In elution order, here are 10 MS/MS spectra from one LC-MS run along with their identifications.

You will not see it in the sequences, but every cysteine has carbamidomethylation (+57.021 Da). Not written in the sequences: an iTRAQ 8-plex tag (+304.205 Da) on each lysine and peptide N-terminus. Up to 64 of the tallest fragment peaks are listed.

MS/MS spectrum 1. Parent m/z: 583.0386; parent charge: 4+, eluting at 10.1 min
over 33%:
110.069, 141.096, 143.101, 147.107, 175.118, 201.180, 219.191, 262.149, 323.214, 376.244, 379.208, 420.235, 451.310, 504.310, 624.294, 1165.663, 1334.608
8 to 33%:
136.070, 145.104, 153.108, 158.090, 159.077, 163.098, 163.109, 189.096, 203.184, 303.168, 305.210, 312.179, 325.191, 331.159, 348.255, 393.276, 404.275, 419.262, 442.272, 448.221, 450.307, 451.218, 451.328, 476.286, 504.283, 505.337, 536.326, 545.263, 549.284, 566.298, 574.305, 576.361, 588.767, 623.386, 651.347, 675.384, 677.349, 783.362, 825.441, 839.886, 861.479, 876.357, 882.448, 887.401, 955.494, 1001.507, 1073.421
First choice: AQFSSGLSASGRPSEDADSR (confidence 0.99)
Peak assignments: y1-NH3 (158.090), y1 (175.118), y2 (262.149), a1 (348.255), b1 (376.244), y4 (448.221), b2 (504.310), y11^2 (588.767), a3 (623.386), y12^2 (624.294), b5 (825.441), y17^2 (839.886), y8 (876.357), b6 (882.448), y13 (1334.608)

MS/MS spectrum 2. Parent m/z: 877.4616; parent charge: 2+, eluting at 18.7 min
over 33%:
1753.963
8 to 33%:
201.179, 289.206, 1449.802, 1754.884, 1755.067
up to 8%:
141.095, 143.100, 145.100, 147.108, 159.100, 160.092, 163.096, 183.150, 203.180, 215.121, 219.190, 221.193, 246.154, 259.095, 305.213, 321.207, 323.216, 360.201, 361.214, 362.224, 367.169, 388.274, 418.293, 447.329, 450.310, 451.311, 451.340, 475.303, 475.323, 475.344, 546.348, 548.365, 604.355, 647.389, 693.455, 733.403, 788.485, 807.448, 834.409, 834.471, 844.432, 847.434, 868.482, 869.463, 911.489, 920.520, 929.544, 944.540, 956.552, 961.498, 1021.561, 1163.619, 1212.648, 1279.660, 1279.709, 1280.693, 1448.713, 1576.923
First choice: DLAENNKDAR (confidence 0.90)
Peak assignments: y2 (246.154), tag ion (305.213), b3 (604.355), b4 (733.403), b5 (847.434), p-H2O^2 (868.482), b6 (961.498), y6 (1021.561), p (1753.963)

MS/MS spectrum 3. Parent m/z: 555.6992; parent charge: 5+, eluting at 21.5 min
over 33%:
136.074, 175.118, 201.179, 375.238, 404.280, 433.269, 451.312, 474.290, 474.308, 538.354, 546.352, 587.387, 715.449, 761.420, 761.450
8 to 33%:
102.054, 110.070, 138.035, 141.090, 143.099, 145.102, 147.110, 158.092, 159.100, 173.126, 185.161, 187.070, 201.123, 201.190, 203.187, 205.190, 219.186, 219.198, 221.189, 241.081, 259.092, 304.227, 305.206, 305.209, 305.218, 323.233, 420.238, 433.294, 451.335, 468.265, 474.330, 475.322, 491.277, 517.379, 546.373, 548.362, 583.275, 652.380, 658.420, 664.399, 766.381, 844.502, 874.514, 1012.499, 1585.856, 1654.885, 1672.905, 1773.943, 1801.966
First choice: QIVQNLRGENESEEEGAIVTVR (confidence 0.98)
Peak assignments: Imm-E (102.054), y1-NH3 (158.092), y1 (175.118), y3 (375.238), b1 (433.269), y4 (474.308), b2 (546.352), y5 (587.387), y6 (658.420), y7 (715.449), y8 (844.502), b11 (1585.856), b12-H2O (1654.885), b12 (1672.905), a13 (1773.943), b13 (1801.966)

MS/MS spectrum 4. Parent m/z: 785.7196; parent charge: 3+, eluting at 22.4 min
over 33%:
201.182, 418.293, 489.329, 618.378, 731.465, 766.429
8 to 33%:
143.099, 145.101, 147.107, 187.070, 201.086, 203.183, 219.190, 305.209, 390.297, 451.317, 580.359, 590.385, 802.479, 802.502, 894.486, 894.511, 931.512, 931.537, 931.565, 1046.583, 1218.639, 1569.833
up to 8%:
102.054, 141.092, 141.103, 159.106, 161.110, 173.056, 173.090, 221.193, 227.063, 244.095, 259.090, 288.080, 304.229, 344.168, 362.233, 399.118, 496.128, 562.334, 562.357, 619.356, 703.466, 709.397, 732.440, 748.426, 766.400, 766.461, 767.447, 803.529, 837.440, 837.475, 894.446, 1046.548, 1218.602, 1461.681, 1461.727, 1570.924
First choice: LAELAEDGDNEGAGEEK (confidence 0.99)
Peak assignments: Imm-E (102.054), internal DG (173.056), internal AE-CO (173.090), internal EG (187.070), internal AE (201.086), internal NE (244.095), internal EE (259.090), internal DGD (288.080), a1 (390.297), b1 (418.293), y1 (451.317), b2 (489.329), y2-H2O (562.357), y2 (580.359), a3 (590.385), b3 (618.378), a4 (703.466), y3 (709.397), b4 (731.465), y4-H2O (748.426), y4 (766.429), b5 (802.502), y5 (837.475), y6 (894.486), b6 (931.537), b7 (1046.583), b9 (1218.602), b11 (1461.681)

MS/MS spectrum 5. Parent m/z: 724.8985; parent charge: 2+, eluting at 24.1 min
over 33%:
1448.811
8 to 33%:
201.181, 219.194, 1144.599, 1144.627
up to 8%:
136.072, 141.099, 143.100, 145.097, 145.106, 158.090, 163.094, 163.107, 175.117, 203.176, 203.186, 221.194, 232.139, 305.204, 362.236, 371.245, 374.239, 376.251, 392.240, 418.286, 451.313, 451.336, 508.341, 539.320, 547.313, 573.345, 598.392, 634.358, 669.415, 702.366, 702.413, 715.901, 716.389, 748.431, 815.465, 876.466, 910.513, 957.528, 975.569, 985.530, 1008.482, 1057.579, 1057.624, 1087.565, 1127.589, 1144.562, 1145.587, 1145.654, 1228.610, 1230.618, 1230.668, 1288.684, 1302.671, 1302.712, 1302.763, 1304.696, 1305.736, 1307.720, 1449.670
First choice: SFYISTIASR (confidence 0.90)
Peak assignments: y1-NH3 (158.090), y1 (175.117), b1 (392.240), b2 (539.320), y5 (547.313), y6 (634.358), b3 (702.366), p-H2O^2 (715.901), p-NH3^2 (716.389), b4 (815.465), y8 (910.513), b6-H2O (985.530), y9 (1057.579), p (1448.811)

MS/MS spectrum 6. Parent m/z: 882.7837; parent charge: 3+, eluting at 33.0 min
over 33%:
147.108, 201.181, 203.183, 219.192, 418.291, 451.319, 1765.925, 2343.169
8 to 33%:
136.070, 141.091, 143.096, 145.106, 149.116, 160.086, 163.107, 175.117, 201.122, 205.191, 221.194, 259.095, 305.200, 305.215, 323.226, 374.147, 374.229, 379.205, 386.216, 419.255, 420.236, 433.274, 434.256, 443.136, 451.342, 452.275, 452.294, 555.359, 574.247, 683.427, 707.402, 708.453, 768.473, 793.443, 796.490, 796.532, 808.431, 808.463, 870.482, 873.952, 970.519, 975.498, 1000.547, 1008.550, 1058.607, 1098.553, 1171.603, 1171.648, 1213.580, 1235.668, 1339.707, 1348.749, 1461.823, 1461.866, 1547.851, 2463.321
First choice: GALFDAEFALREEDNNVK (confidence 0.90)
Peak assignments: tag ion (305.215), b2 (433.274), y1 (451.319), b5 (808.463), b7 (1008.550), b17^2 (1098.553), b10 (1339.707)

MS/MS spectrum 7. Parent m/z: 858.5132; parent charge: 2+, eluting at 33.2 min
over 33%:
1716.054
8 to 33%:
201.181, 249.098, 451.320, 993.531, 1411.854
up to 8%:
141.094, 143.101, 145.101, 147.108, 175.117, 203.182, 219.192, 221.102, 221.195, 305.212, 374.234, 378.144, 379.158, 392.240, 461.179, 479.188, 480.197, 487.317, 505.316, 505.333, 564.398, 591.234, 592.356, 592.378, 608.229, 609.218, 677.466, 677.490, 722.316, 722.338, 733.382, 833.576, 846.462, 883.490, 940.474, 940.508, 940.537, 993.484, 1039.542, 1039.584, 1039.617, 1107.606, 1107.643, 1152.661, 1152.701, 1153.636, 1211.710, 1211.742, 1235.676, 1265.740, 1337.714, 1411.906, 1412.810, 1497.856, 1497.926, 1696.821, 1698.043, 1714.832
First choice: SISSGFGVLLK (confidence 0.99)
Peak assignments: tag ion (305.212), b1 (392.240), y1 (451.320), b2-H2O (487.317), b2 (505.333), y2 (564.398), b3 (592.356), y3 (677.490), y5 (833.576), b6 (883.490), b7 (940.508), b8 (1039.584), b9 (1152.661), y9 (1211.742), b10 (1265.740), p (1716.054)

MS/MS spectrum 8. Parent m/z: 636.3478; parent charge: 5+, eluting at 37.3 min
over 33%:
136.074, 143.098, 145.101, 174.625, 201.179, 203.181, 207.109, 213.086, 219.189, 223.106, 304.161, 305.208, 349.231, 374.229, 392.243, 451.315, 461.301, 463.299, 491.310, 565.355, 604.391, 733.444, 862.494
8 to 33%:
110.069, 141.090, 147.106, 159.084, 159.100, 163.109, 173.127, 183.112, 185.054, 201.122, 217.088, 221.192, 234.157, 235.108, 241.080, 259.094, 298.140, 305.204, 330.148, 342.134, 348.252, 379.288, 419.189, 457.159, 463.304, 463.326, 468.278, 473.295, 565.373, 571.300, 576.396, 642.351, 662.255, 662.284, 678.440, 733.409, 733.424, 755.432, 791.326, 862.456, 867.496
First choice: SVIEEFSSEVKPDEDSILNK (confidence 0.90)
Peak assignments: tag ion (305.208), b1 (392.243), y1 (451.315), a2 (463.326), b2-H2O (473.295), b2 (491.310), y2 (565.355), a3 (576.396), b3 (604.391), y3 (678.440), b4 (733.444), b5 (862.494)

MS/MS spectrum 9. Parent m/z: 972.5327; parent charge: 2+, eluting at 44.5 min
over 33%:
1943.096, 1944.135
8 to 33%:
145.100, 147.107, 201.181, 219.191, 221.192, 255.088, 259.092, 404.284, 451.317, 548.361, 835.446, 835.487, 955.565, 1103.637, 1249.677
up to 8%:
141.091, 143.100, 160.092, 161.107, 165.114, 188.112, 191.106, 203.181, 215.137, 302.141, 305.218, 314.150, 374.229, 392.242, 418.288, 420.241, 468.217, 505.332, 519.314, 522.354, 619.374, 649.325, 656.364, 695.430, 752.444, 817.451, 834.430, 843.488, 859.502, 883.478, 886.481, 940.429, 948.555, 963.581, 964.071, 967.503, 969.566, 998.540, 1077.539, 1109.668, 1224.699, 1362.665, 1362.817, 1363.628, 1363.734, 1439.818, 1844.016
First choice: SLNTDILMGLMK (confidence 0.90)
Peak assignments: b1 (392.242), y1 (451.317), b2 (505.332), b3 (619.374), y3 (695.430), b5-H2O (817.451), b5 (835.446), y7 (1109.668), y8 (1224.699), b9 (1249.677), y10 (1439.818)

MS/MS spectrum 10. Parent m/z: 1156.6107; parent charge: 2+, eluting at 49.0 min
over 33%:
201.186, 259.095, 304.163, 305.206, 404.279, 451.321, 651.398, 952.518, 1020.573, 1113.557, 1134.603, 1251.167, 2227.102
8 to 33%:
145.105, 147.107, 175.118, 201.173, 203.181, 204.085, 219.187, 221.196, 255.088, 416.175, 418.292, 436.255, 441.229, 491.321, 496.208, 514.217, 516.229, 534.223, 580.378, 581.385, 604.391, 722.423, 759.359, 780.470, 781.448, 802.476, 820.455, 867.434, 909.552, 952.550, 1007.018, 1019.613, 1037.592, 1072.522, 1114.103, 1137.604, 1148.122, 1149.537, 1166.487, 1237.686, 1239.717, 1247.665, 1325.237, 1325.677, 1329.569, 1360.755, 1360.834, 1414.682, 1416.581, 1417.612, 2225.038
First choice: VSLSEAENLITEAAEK (confidence 0.99)
Peak assignments: b1 (404.279), y1 (451.321), b2 (491.321), b3 (604.391), y3 (651.398), y4 (722.423), b5-H2O (802.476), b5 (820.455), y6 (952.518), b8 (1134.603), p-NH3^2 (1148.122), b9 (1247.665), b10 (1360.755)

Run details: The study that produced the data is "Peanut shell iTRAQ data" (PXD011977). Organism of origin: Arachis hypogaea. The digesting enzyme was trypsin. What were the spectra measured on? TripleTOF 5600.